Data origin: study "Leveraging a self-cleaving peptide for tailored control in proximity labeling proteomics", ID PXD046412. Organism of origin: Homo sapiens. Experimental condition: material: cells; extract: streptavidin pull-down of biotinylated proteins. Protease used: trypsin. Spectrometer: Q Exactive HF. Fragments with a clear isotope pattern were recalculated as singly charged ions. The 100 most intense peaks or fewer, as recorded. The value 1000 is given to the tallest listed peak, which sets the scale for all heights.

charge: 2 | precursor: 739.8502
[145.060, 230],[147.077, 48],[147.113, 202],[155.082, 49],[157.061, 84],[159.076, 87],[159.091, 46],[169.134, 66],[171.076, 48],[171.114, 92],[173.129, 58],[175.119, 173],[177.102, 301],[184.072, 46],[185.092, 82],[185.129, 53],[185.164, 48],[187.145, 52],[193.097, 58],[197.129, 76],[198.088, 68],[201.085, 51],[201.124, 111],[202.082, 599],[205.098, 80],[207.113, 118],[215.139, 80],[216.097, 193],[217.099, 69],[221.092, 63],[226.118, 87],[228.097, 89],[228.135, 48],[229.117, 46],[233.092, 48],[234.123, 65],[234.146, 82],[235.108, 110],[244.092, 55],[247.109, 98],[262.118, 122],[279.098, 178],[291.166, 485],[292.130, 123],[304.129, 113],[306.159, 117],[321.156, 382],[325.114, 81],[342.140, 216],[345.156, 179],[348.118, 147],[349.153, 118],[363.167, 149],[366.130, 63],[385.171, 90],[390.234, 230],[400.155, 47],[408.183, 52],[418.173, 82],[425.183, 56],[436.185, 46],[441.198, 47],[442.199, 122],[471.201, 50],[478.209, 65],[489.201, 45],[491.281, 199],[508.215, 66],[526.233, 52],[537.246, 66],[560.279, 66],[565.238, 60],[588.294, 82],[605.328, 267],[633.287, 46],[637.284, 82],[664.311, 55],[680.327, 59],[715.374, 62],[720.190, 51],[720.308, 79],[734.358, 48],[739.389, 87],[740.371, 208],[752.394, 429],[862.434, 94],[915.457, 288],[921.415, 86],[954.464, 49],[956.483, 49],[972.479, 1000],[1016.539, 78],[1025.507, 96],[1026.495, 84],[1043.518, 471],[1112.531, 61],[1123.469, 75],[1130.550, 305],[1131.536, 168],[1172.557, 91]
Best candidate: SGGFSAGYFNTVGSK
Chance of being right: 0.99
Molecular formula: C66H95N17O22
Precursor error: +1.4 ppm
Bond coverage: 13 of 14
Taxon: Homo sapiens
Peptide ends: one end was not made by the enzyme
Residues whose order the peaks leave open: S1-G2
Peaks accounted for:
y1	147.113
y2	234.146
y3	291.166
y4	390.234
y5	491.281
y6	605.328
y7	752.394
y8	915.457
y9	972.479
y10	1043.518
y11	1130.550
b2	145.060
b3	202.082
b4	349.153
b5	436.185
y6-NH3	588.294
y9-H2O	954.464
y10-H2O	1025.507
y10-NH3	1026.495
y11-H2O	1112.531
b3-H2O	184.072
b5-H2O	418.173
a4	321.156
internal SA	159.076
internal TV-CO	173.129
internal GF-CO	177.102
internal GY-CO	193.097
internal NT-H2O	198.088
internal TV	201.124
internal GF	205.098
internal FS-CO	207.113
internal NT	216.097
internal FS-H2O	217.099
internal GY	221.092
internal FN-CO	234.123
internal FS	235.108
internal FN	262.118
internal GFS	292.130
internal FNT-H2O	345.156
internal FNT	363.167
internal YFN	425.183
internal YFNT	526.233